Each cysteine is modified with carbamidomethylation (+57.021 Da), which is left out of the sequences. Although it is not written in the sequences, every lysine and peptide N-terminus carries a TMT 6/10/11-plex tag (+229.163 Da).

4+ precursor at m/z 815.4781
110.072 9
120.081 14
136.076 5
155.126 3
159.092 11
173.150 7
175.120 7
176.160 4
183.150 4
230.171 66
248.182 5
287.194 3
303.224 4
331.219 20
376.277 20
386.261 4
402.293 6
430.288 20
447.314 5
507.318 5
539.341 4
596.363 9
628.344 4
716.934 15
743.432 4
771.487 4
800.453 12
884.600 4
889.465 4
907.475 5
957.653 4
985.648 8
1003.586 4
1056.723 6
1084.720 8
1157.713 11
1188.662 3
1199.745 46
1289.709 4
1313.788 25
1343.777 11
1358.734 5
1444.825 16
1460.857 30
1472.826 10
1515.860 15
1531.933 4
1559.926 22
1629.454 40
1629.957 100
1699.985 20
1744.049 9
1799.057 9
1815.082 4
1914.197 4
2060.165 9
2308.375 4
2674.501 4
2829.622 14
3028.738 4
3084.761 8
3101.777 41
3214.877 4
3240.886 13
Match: TVPKTVDNFVALATGEKGFGYK
Estimated confidence: 99%
Mods: only the fixed ones
Formula: C140[13C]16H248N30[15N]4O40
Precursor mass error: -0.1 ppm
Matched intensity: 69%
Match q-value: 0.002
Protein's organism: Homo sapiens
Stretches of unproven order: P3-K4, A11-L12, G15-E16
Peak labels: imm F (120.081), imm Y (136.076), whole tag (230.171), a1 (303.224), b1 (331.219), y1 (376.277), a2 (402.293), b2 (430.288), y2 (539.341), y3 (596.363), y4 (743.432), y5 (800.453), b4 (884.600), a5 (957.653), b5 (985.648), a6 (1056.723), b6 (1084.720), y6 (1157.713), b7 (1199.745), b8 (1313.788), y8 (1343.777), y9 (1444.825), b9 (1460.857), y10 (1515.860), a10 (1531.933), b10 (1559.926), p++ (1629.957), y12 (1699.985), b12 (1744.049), y13 (1799.057), b13 (1815.082), y15 (2060.165), y20 (2829.622)

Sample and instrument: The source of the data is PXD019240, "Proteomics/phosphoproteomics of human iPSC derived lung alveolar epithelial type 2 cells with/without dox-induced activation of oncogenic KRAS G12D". organism=Homo sapiens. The sample: strain: iPSC line with NKX2-1 GFP and SFTPC tdTomato reporters; material: iPSC-derived alveolar epithelial type 2 cells; genotype: doxycycline-inducible KRAS G12D in AAVS1; extract: whole proteome; tmt mix: doxycycline vs vehicle. Enzyme used for proteolysis: trypsin. What were the spectra measured on? Q Exactive HF-X. Fragment peaks have been charge-reduced to 1+ wherever their charge could be determined.